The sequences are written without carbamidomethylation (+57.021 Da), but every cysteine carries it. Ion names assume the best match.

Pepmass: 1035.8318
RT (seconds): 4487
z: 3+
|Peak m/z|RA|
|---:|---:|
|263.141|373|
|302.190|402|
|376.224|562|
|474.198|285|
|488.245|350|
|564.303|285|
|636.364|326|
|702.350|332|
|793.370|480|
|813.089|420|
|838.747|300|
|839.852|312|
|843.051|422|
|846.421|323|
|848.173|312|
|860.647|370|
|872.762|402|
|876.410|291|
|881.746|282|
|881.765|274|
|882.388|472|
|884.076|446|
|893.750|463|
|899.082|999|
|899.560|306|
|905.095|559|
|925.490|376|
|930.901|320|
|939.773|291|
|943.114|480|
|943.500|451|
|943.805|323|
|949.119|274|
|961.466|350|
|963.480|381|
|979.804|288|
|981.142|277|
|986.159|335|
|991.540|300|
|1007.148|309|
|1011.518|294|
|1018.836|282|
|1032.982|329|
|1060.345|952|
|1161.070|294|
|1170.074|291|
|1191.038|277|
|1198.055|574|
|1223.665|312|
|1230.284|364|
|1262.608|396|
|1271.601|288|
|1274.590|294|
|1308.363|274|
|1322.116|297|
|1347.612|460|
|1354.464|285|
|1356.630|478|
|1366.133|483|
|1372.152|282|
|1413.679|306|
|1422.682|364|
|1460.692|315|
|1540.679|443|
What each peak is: 263.141: y2 +LM; 376.224: y3 +L; 564.303: y5 +TS; 961.466: b17²⁺; 1198.055: b24²⁺; 1271.601: b25²⁺ +F; 1322.116: b26²⁺ +T; 1356.630: b27-H2O²⁺
Peptide call: LADQCTGLQGFLVFHSFGGGTGSGFTSLLM
Confidence in the match: possible
Not ruled out: nothing close

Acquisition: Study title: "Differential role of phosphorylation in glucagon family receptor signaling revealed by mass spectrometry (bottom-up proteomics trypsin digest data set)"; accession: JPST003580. Taxonomy: Homo sapiens. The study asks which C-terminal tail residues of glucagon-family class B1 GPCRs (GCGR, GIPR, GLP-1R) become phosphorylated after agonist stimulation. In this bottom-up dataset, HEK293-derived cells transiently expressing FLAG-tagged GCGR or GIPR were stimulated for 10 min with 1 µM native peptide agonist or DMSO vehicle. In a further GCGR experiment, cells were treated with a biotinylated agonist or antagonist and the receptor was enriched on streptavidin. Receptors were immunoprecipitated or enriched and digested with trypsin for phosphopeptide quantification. Proteolysis was carried out with trypsin.